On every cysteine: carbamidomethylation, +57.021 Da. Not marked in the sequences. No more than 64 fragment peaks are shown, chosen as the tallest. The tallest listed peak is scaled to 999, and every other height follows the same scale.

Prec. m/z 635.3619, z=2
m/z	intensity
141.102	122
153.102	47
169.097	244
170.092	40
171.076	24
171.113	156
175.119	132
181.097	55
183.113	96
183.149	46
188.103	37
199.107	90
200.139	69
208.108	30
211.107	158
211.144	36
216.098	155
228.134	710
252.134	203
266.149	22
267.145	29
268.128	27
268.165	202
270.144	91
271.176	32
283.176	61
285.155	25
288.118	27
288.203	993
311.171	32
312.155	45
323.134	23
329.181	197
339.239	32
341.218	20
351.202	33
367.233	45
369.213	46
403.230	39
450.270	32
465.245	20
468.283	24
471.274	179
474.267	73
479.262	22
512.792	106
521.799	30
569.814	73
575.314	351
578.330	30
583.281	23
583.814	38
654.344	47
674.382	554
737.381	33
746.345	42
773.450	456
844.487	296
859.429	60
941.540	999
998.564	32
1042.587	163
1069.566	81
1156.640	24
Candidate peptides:
* INTPAVVTADLR [99%]
Modified residues: none | Molecular formula: C55H96N16O18 | Calculated monoisotopic mass: 1268.7089 Da | Error: +0.3 ppm | Share of listed intensity explained: 88% | Bonds covered: 11 of 11 | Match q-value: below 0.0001 | From protein: Electron transfer flavoprotein subunit beta (A0A8C4DI77) | Protein positions: 199-210 | Species: Dicentrarchus labrax | Observed mass: 1268.709 Da | Residues the ladder does not order: none
Explained peaks:
141.102 PA-28 internal
169.097 PA internal
171.113 AV internal
175.119 y1
181.097 TP-18 internal
188.103 NT-28 internal
199.107 TP internal
200.139 a2
211.107 b2-17
216.098 NT internal
228.134 b2
252.134 TPA-18 internal
268.165 PAV internal
270.144 TPA internal
271.176 y2-17
288.118 TAD internal
288.203 y2
311.171 b3-18
312.155 b3-17
329.181 b3
367.233 PAVV internal
369.213 TPAV internal
403.230 y3
468.283 PAVVT internal
471.274 y9^2
474.267 y4
479.262 b5-18
512.792 y10-18^2
521.799 y10^2
569.814 y11-18^2
575.314 y5
578.330 b6-18
674.382 y6
773.450 y7
844.487 y8
941.540 y9
1042.587 y10
1156.640 y11

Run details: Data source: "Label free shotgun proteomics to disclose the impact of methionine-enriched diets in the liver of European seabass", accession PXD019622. Sampled organism(s): Dicentrarchus labrax. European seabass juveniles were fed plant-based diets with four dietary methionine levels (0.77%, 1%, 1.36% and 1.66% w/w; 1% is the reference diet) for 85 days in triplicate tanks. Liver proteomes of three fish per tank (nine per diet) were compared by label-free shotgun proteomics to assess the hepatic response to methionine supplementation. Experimental condition: material: liver; time: 85 days of feeding. Cleaved with trypsin. For these measurements the instrument was Q Exactive.